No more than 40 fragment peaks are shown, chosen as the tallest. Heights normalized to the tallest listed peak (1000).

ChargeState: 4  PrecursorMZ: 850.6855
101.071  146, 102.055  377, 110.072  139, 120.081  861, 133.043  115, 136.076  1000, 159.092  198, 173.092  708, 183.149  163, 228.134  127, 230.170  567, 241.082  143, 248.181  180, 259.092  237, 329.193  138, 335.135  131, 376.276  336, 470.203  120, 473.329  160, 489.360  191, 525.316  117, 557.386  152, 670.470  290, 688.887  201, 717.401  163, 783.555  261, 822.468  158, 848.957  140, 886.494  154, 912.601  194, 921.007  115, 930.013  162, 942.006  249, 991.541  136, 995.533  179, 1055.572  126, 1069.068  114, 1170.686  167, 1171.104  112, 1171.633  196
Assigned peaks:
- y2 +PG, 173.09
- b8++, 688.89
- b9++ +G, 717.40
- b11++ +PI, 822.47
- b12++ +Q, 886.49
- b13++ +S, 930.01
- b14++ +M, 995.53
- b15++ +F, 1069.07
- b17++ +FG, 1171.10
- b13-H2O++, 921.01
- internal-YGN, 335.14
- Q immonium, 101.07
- E immonium, 102.06
- F immonium, 120.08
- Y immonium, 136.08
- intact tag, 230.17
Top hit: [+229.1629]-LDTTETEK[+229.1629]GPIQSMFFGYLLYGNYPG (0.90)
Modifications: a TMT 6/10/11-plex tag on the N-terminus and a TMT 6/10/11-plex tag on K8; Formula: C152[13C]8H237N31[15N]2O46S; Monoisotopic mass: 3398.7150 Da; Error: -0.6 ppm; Intensity explained: 55%; Backbone bonds with an ion: 9 of 25; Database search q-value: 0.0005; Order taken from the database: L1-K8, P10-I11, F16-G17, Y18-Y24, P25-G26

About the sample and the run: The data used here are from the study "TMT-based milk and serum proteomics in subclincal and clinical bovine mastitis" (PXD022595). Taxon: Bos taurus. Sample conditions: material: serum. The proteins had been digested by trypsin. Instrument: Q Exactive.